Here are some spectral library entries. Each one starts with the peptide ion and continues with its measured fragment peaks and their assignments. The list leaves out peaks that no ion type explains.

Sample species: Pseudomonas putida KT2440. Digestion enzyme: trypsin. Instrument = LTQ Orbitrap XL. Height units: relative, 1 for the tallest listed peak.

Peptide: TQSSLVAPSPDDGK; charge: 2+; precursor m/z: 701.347
129.103   0.21 (y1-H2O)
230.113   0.84 (b2)
317.146   0.10 (b3)
386.163   0.10 (b4-H2O)
517.262   0.11 (b5)
531.239   0.43 (y5)
618.271   0.10 (y6)
715.325   1.00 (y7)
786.359   0.94 (y8)
885.425   0.46 (y9)
1085.536   0.16 (y11)
1172.583   0.56 (y12)
Estimated confidence: secure

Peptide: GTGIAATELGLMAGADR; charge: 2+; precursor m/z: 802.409
175.118   0.61 (y1)
231.097   0.10 (TE internal)
418.200   0.08 (y4)
489.239   0.18 (y5)
620.278   0.30 (y6)
790.387   1.00 (y8)
903.471   0.44 (y9)
1032.516   0.48 (y10)
1133.558   0.88 (y11)
1204.606   0.84 (y12)
1275.631   0.98 (y13)
Estimated confidence: secure

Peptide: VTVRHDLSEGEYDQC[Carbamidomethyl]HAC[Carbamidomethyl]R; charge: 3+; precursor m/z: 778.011
175.120   0.22 (y1)
354.693   0.10 (b6++)
406.184   0.66 (y3)
407.662   0.36 (y6-NH3++)
543.250   0.38 (y4)
555.221   0.25 (y8++)
612.303   0.76 (b11++)
703.283   0.60 (y5)
708.384   0.35 (b6)
751.354   0.23 (b13++)
772.018   0.37 (p-H2O+++)
772.341   1.00 (p-NH3+++)
821.473   0.21 (b7)
831.344   0.23 (y6)
946.365   0.65 (y7)
1109.424   0.50 (y8)
1223.612   0.50 (b11)
1295.494   0.23 (y10)
1501.690   0.25 (b13)
Estimated confidence: secure